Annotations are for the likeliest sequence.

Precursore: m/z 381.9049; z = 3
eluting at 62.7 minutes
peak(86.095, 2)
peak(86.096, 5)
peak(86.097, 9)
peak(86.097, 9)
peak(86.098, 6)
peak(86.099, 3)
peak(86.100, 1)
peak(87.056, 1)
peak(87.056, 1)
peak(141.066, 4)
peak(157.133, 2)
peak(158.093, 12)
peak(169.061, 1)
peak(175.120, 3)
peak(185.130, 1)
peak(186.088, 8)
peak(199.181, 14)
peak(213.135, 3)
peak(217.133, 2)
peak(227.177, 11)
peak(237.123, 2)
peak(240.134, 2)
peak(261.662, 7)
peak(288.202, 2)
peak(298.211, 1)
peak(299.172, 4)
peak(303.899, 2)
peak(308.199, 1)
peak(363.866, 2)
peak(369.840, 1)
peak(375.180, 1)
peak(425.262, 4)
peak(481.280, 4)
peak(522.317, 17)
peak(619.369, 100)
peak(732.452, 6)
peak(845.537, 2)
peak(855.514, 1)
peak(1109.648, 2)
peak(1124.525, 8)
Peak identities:
619.369,y(5)
522.317,y(4)
199.181,internal-IL-CO
158.093,a(2)
227.177,internal-IL
86.097,Imm-L/I
186.088,b(2)
261.662,y(4) 2+
732.452,y(6)
425.262,y(3)
299.172,b(3)
213.135,y(3) 2+
175.120,y(1)
157.133,internal-AI-CO
845.537,y(7)
288.202,y(2)
308.199,internal-IPP
87.056,a(1)
185.130,internal-AI
169.061,b(2)-NH3
298.211,internal-AIL
Assignment: NAILIPPHLR (confidence 99%)
Modifications: none | Elemental formula: C53H90N16O12 | Monoisotopic mass: 1142.6924 Da | Mass error: +0.4 ppm | Share of listed intensity explained: 78% | Backbone bonds with an ion: 8 of 9 | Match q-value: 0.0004 | Protein match: Glycogen synthase kinase-3 alpha (GSK3A, P49840) | Residues: 437-446 | Residues whose order the peaks leave open: N1-A2

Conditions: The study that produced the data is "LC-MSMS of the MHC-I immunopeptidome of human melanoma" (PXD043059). organism=Homo sapiens. Sample conditions: extract: MHC class I immunoprecipitated peptides. No protease digestion was performed before the peptides were measured. Run on orbitrap.